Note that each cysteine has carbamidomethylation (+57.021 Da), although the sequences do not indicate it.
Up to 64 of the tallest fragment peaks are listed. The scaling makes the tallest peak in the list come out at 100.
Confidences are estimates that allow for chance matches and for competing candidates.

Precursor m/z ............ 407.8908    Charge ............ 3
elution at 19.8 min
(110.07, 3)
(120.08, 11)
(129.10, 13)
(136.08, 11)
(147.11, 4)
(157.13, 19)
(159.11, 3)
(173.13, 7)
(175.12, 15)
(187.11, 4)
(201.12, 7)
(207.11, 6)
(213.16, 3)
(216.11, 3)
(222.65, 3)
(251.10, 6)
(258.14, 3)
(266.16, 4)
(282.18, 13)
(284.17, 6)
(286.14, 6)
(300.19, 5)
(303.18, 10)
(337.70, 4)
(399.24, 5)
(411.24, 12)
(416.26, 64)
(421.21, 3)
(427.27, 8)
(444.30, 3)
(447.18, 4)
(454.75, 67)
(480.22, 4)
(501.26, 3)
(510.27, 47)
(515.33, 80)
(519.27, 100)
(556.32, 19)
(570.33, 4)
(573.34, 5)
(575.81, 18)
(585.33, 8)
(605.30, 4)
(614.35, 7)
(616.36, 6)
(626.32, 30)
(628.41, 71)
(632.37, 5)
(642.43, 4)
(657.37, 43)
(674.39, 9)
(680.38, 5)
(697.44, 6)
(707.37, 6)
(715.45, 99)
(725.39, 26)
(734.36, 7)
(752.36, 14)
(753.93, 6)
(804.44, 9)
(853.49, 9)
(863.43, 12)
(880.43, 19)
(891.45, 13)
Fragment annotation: immonium F = 120.08, a2 = 157.13, y1 = 175.12, y3++ = 222.65, y5++ = 337.70, int(ELR) = 399.24, y6++ = 411.24, y3-NH3 = 427.27, y3 = 444.30, y7++ = 454.75, y8-H2O++ = 510.27, y8++ = 519.27, y4-NH3 = 556.32, y4 = 573.34, y9++ = 575.81, y5-NH3 = 657.37, y5 = 674.39, y6-NH3 = 804.44, b8 = 891.45
What it could be:
1. ALESFTELRR [0.99]
Precursor mass error: -0.6 ppm; Share of listed intensity explained: 40%; Bonds covered: 9 of 9; Order not shown by the fragments: none

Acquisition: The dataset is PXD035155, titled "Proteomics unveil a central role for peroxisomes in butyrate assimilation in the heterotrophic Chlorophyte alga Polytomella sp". The sample originates from Polytomella sp. SAG 198.80. Proteolysis: trypsin. What were the spectra measured on? Q Exactive HF.